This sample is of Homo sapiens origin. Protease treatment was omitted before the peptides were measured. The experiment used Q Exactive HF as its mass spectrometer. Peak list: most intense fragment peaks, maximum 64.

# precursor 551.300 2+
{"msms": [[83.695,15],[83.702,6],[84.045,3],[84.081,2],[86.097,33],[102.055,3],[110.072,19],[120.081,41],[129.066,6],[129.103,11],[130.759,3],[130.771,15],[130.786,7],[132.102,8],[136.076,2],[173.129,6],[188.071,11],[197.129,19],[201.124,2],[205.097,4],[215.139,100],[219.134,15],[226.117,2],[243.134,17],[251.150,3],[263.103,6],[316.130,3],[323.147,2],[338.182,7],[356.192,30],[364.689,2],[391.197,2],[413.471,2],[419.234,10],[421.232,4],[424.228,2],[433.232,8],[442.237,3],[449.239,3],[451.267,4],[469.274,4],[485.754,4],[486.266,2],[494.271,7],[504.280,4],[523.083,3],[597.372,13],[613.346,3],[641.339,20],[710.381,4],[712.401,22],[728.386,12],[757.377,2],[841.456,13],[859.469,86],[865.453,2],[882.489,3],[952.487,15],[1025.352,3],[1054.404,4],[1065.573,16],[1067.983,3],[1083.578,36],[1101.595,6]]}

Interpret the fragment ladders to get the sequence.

The precursor has m/z 551.300 and charge 2+, which gives a neutral mass of 1100.585 Da.

y ions, from the C-terminus, starting at water plus a proton (19.018):
y1 132.102: +113.084 = L/I
y2 219.134: +87.032 = S
y3 356.192: +137.058 = H
y4 469.274: +113.082 = L/I
y5 597.372: +128.098 = K
y6 712.401: +115.029 = D
y7 859.469: +147.068 = F
Beyond the last y ion, up to the whole peptide (MH+): 242.12 = a gap consistent with E + L/I, or K + N

So far the sequence reads <gap 242.12>FDKLHSL, with masses in place of the unread parts. Any L could be I.

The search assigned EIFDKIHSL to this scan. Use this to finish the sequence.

242.12: EI, 242.127 by calculation
Whole peptide: calculated 1100.587 Da, measured 1100.585.

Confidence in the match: 99%
Annotated peaks:
  84.045 E-H2O immonium
  84.081 K-NH3 immonium
  86.097 L/I immonium
  102.055 a1
  110.072 H immonium
  120.081 F immonium
  132.102 y1
  201.124 y2-H2O
  215.139 a2
  219.134 y2
  243.134 b2
  251.150 internal-IH
  263.103 internal-FD
  338.182 y3-H2O
  356.192 y3
  391.197 internal-FDK
  421.232 y7-H2O^2+
  433.232 b7-H2O^2+
  442.237 b7^2+
  451.267 y4-H2O
  469.274 y4
  485.754 b8^2+
  494.271 internal-DKIH
  504.280 internal-IFDK
  597.372 y5
  712.401 y6
  841.456 y7-H2O
  859.469 y7
  865.453 b7-H2O
  952.487 b8-H2O
  1101.595 precursor